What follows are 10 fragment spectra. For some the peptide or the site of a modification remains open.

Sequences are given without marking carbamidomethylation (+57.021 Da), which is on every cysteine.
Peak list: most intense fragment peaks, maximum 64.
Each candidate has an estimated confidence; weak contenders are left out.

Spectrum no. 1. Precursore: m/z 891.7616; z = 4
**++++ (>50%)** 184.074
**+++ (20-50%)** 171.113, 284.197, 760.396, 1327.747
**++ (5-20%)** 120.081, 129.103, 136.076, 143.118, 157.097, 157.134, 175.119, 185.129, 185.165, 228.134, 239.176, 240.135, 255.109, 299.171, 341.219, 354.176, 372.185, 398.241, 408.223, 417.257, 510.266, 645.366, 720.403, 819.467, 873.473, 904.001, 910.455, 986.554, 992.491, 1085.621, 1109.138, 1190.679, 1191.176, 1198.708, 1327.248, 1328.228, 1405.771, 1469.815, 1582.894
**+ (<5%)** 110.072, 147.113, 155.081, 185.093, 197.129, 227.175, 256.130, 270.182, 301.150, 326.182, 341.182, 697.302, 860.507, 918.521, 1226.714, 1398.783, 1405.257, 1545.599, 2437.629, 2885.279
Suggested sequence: VAIVGAGSVGVTTAYALLLSHLAAEIVLIDIDKNR with an M+1 precursor, confident
Fragment matches:
  284.197 b3
  171.113 b2
  1327.747 y11
  760.396 y6
  1085.621 y9
  417.257 y3
  873.473 y7
  136.076 imm Y
  645.366 y5
  1469.815 y13
  986.554 y8
  228.134 int. VGA
  175.119 y1
  1109.138 y20(2+)
  1191.176 y21(2+) M+1
  143.118 a2
  157.097 int. VG
  129.103 int. VG-CO
  1582.894 y14
  1190.679 y21(2+)
  1327.248 y24(2+)
  185.129 int. AI
  157.134 int. AI-CO
  341.219 int. AIVG
  1198.708 y10
  372.185 y6-NH3(2+)
  904.001 y16(2+)
  110.072 imm H
  301.150 int. GSVG
  270.182 int. IVG
  860.507 y15(2+)
  1398.783 y12
  227.175 int. LL

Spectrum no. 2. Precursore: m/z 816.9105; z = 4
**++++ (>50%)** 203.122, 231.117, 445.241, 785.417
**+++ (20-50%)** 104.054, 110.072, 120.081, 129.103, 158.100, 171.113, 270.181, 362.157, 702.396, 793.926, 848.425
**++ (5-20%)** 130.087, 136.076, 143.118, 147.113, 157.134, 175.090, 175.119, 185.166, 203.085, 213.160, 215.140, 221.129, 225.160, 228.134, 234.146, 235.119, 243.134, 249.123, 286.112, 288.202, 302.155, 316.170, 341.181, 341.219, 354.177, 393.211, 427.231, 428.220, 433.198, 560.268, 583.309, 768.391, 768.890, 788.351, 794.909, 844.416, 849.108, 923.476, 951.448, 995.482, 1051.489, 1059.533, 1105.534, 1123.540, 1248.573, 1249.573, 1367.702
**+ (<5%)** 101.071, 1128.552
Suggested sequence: MVMAIGGNGIDMDKVQVHPTGLVDPKDPNSK with an M+1 precursor, possible or MVMAIGGN[Deamidated]GIDMDKVQVHPTGLVDPKDPNSK, possible
Fragment matches under the best match:
  203.122 a2
  445.241 y4
  231.117 b2
  785.417 y7
  104.054 imm M
  171.113 int. IG
  110.072 imm H
  270.181 int. GLV
  129.103 y1-H2O
  362.157 b3
  433.198 b4
  393.211 y7(2+)
  203.085 int. MA
  147.113 y1
  302.155 int. VMA
  583.309 int. PTGLVD
  175.090 int. MA-CO
  560.268 y5
  143.118 int. IG-CO
  316.170 int. MAI
  185.166 int. LV-CO
  768.391 y7-NH3
  235.119 int. HP
  234.146 y2
  213.160 int. LV
  341.181 int. DPK
  130.087 y1-NH3
  427.231 y4-H2O
  228.134 int. VQ
  101.071 imm Q

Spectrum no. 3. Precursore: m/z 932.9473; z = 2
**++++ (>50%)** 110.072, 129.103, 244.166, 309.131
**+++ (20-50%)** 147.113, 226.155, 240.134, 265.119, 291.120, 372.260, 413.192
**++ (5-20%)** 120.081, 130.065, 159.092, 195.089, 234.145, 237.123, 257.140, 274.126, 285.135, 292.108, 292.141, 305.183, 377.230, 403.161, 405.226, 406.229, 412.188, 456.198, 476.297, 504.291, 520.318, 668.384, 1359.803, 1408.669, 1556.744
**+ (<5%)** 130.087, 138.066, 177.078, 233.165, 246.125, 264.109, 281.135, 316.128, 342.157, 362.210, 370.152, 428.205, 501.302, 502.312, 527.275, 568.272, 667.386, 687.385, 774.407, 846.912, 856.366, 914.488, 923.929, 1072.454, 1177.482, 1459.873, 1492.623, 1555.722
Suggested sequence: NGHFGTNQSFSWEKPK with an M+1 precursor, confident
Fragment matches:
  110.072 imm H
  129.103 y1-H2O
  309.131 b3
  244.166 y2
  291.120 b3-H2O
  226.155 y2-H2O
  372.260 y3
  147.113 y1
  159.092 imm W
  456.198 b4
  292.108 b3-NH3
  285.135 int. HF
  257.140 int. HF-CO
  120.081 imm F
  1408.669 y12
  195.089 int. GH
  403.161 int. SWE
  501.302 y4
  281.135 a3
  130.087 y1-NH3
  342.157 int. GHF
  846.912 y14(2+)
  856.366 b8
  923.929 precursor-NH3(2+)
  774.407 y6
  316.128 int. WE
  1177.482 b11
  428.205 a4
  1072.454 b10-H2O
  1492.623 b13
  687.385 y5

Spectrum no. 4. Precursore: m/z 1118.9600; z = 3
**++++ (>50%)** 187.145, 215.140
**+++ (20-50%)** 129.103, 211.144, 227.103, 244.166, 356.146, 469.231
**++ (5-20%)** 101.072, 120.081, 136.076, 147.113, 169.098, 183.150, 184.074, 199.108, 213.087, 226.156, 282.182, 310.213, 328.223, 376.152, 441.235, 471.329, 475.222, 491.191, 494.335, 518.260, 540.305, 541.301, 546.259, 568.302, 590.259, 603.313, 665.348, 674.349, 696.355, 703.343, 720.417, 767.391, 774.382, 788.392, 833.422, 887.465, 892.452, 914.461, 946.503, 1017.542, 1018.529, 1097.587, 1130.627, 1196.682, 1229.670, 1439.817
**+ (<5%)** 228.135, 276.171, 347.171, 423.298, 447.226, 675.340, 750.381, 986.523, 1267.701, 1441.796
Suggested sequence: TILPEELVQAFKPDYVAPLVLALCSDKVPK with an M+1 precursor, probable
Fragment matches:
  187.145 a2
  215.140 b2
  244.166 y2
  356.146 int. PEE
  469.231 int. LPEE
  129.103 y1-H2O
  211.144 int. LP
  227.103 int. PE
  310.213 b3-H2O
  1130.627 y10
  183.150 int. LP-CO
  1017.542 y9
  568.302 int. PEELV
  696.355 int. PEELVQ
  120.081 imm F
  328.223 b3
  1439.817 y13
  147.113 y1
  376.152 int. PDY
  833.422 y7
  226.156 y2-H2O
  946.503 y8
  213.087 int. PD
  546.259 int. PDYVA
  199.108 int. PE-CO
  136.076 imm Y
  471.329 y4
  720.417 y13(2+)
  282.182 int. APL
  169.098 int. AP
  101.072 imm Q
  494.335 int. PLVLA
  491.191 int. CSDK
  475.222 int. PDYV
  665.348 b6-H2O
  276.171 int. FK
  228.135 int. VQ
  347.171 int. QAF
  423.298 int. PLVL

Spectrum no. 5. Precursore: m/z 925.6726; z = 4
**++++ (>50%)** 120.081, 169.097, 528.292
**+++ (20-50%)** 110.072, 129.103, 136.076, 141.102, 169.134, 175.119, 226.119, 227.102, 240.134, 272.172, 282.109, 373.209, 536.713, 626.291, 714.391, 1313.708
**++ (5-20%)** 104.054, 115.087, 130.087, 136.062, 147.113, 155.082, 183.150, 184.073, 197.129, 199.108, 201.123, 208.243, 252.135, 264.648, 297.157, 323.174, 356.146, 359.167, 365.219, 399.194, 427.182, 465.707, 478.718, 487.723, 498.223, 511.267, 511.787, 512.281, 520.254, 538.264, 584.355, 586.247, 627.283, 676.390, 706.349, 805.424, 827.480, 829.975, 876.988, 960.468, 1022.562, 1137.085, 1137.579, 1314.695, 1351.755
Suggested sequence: DSRPTS[Phospho]PHNVSS[Phospho]PVTYRPMDPQNFLSVPGAAGR with an M+2 precursor, possible or DSRPT[Phospho]SPHNVSS[Phospho]PVTYRPMDPQNFLSVPGAAGR with an M+2 precursor, unlikely or DSRPTS[Phospho]PHNVS[Phospho]SPVTYRPMDPQNFLSVPGAAGR with an M+2 precursor, unlikely
Fragment matches under the best match:
  528.292 y6
  120.081 imm F
  714.391 y8
  626.291 b6-H3PO4
  110.072 imm H
  536.713 b9(2+)
  175.119 y1
  226.119 int. PGA
  1313.708 y13
  136.076 imm Y
  1137.579 y21(2+) M+1
  487.723 b9-H3PO4(2+)
  827.480 y9
  511.267 y6-NH3
  359.167 b3
  586.247 b10(2+)
  264.648 y6(2+)
  297.157 int. PGAA
  706.349 y14-NH3(2+)
  1137.085 y21(2+)
  104.054 imm M

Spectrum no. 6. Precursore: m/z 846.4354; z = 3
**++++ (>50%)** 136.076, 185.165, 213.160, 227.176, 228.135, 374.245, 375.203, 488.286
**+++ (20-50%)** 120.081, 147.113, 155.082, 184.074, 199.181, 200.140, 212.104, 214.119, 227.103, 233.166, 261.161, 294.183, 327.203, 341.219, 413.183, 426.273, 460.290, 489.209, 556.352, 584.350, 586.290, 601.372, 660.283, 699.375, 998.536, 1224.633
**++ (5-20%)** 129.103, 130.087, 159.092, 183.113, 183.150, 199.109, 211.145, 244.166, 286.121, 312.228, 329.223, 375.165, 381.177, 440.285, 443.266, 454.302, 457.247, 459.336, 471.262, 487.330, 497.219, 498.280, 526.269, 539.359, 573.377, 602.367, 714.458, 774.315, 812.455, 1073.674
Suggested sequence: VIVNIPGMPNYNPEWLIEYFK with an M+1 precursor, likely or VIVNIPGMPN[Deamidated]YNPEWLIEYFK, unlikely or VIVNIPGMPNYN[Deamidated]PEWLIEYFK, unlikely
Fragment matches under the best match:
  213.160 b2
  185.165 a2
  136.076 imm Y
  120.081 imm F
  327.203 int. IVN
  426.273 b4
  1224.633 y9
  147.113 y1
  699.375 y5
  586.290 y4
  660.283 int. PGMPNY
  489.209 int. PNYN
  294.183 y2
  413.183 int. PEW
  998.536 y7
  457.247 y3
  526.269 int. PEWL
  159.092 imm W
  539.359 b5
  312.228 b3
  440.285 int. IVNI
  129.103 y1-H2O
  286.121 int. PGM
  497.219 int. PGMPN
  812.455 y6
  375.165 int. PNY
  130.087 y1-NH3

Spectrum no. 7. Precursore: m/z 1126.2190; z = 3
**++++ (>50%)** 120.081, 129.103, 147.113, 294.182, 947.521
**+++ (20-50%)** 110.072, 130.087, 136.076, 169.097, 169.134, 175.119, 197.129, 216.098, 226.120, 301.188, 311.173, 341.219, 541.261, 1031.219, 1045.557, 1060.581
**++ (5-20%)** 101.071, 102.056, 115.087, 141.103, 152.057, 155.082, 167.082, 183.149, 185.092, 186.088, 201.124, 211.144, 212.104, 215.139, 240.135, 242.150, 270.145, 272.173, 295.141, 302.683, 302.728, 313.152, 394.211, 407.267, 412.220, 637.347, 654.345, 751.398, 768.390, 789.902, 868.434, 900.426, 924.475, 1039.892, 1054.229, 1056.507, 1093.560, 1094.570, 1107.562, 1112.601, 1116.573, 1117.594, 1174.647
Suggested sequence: S[Phospho]SLPQST[Phospho]PGRTSRGTTAELLGAVPVNTELFK with an M+2 precursor, unlikely or S[Phospho]SLPQS[Phospho]TPGRTSRGTTAELLGAVPVNTELFK with an M+2 precursor, unlikely or S[Phospho]SLPQSTPGRTS[Phospho]RGTTAELLGAVPVNTELFK with an M+2 precursor, unlikely or S[Phospho]SLPQSTPGRTSRGTT[Phospho]AELLGAVPVNTELFK with an M+2 precursor, unlikely
Fragment matches under the best match:
  120.081 imm F
  129.103 y1-H2O
  147.113 y1
  294.182 y2
  947.521 y8
  311.173 int. PVN
  130.087 y1-NH3
  341.219 int. LGAV
  541.261 int. PVNTE
  1174.647 y11
  407.267 y3
  270.145 b3-H3PO4
  101.071 imm Q
  242.150 int. LGA
  313.152 int. PQS
  751.398 y6
  654.345 int. PVNTEL
  412.220 int. PVNT
  102.056 imm E
  295.141 int. PQS-H2O

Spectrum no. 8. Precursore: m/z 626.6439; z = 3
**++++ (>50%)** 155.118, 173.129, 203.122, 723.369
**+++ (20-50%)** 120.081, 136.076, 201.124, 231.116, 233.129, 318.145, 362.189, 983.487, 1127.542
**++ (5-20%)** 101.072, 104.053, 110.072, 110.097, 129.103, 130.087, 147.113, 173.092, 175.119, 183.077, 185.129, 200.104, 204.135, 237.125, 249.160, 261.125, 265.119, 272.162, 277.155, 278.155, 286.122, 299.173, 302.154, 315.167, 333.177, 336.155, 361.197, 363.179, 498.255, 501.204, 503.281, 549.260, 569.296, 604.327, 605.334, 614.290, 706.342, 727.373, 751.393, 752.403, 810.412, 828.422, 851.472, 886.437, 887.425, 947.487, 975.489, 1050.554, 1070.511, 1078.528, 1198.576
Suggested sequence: VMATYLAGSPYPGAHWR with an M+1 precursor, confident
Fragment matches:
  723.369 y6
  203.122 a2
  136.076 imm Y
  983.487 y8
  231.116 b2
  362.189 y6(2+)
  233.129 int. PY-CO
  318.145 int. YPG
  1127.542 y10
  249.160 int. YL-CO
  265.119 int. TY
  1198.576 y11
  237.125 int. TY-CO
  104.053 imm M
  175.119 y1
  261.125 int. PY
  361.197 y2
  886.437 y7
  110.072 imm H
  185.129 int. LA
  277.155 int. YL
  302.154 b3
  706.342 y6-NH3
  569.296 y4
  363.179 int. PGAH
  498.255 y3
  549.260 int. PGAHW
  1070.511 y9
  336.155 int. ATY
  173.092 int. AT

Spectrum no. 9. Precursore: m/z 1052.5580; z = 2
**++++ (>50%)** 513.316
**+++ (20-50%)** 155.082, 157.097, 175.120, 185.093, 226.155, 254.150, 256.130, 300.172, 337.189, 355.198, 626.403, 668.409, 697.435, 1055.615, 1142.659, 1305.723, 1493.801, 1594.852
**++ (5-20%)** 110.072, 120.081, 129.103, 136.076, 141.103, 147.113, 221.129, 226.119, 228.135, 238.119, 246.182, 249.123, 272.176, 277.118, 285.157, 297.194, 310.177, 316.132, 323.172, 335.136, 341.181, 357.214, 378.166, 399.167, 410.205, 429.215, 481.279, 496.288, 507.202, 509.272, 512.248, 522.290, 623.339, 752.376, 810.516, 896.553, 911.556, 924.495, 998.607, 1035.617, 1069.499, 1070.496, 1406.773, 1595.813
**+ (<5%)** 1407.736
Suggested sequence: SPAPGVTSTYSGSTIALPIQR with an M+1 precursor, confident
Fragment matches:
  513.316 y4
  1142.659 y11
  155.082 int. PG
  254.150 int. PGV
  1305.723 y12
  185.093 b2
  1594.852 y15
  256.130 b3
  1493.801 y14
  157.097 a2
  697.435 y6
  175.120 y1
  626.403 y5
  1055.615 y10
  355.198 int. PGVT
  1406.773 y13
  238.119 b3-H2O
  509.272 b6
  136.076 imm Y
  496.288 y4-NH3
  323.172 int. PAPG
  924.495 y18(2+)
  810.516 y7
  998.607 y9
  410.205 b5
  911.556 y8
  228.135 a3
  481.279 a6
  226.119 int. APG

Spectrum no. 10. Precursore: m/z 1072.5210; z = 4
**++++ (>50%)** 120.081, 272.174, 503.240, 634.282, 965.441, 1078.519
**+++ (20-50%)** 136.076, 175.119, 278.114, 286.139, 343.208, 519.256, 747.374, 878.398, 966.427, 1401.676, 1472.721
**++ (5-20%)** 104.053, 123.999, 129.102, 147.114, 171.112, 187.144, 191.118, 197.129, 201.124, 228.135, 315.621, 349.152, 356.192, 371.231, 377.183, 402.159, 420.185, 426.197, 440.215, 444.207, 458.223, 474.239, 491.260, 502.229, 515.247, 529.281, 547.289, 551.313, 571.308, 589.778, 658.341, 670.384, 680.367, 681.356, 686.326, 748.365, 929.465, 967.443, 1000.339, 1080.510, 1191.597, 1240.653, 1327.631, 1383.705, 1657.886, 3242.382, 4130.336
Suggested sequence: AAYNVTTSSDPVIQELAEKDEATIFATDNILSMLMCAPR with an M+1 precursor, likely or AAYNVTTSSDPVIQELAEKDEATIFATDN[Deamidated]ILSMLMCAPR, unlikely
Fragment matches under the best match:
  1078.519 y9
  965.441 y8
  634.282 y5
  272.174 y2
  503.240 y4
  120.081 imm F
  136.076 imm Y
  747.374 y6
  343.208 y3
  175.119 y1
  278.114 int. YN
  519.256 b5
  878.398 y7
  420.185 b4
  502.229 b5-NH3
  197.129 int. PV
  1327.631 y36(3+)
  444.207 int. AEKD
  491.260 a5
  402.159 int. ATDN
  201.124 int. VT
  1191.597 y10
  104.053 imm M
  377.183 int. YNV
  228.135 int. NI
  349.152 int. AYN

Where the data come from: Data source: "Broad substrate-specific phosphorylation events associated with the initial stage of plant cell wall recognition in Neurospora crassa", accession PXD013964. Sampled organism(s): Neurospora crassa. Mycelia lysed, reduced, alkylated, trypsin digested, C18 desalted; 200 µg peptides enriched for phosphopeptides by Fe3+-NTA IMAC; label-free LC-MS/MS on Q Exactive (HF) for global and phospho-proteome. Digest: trypsin.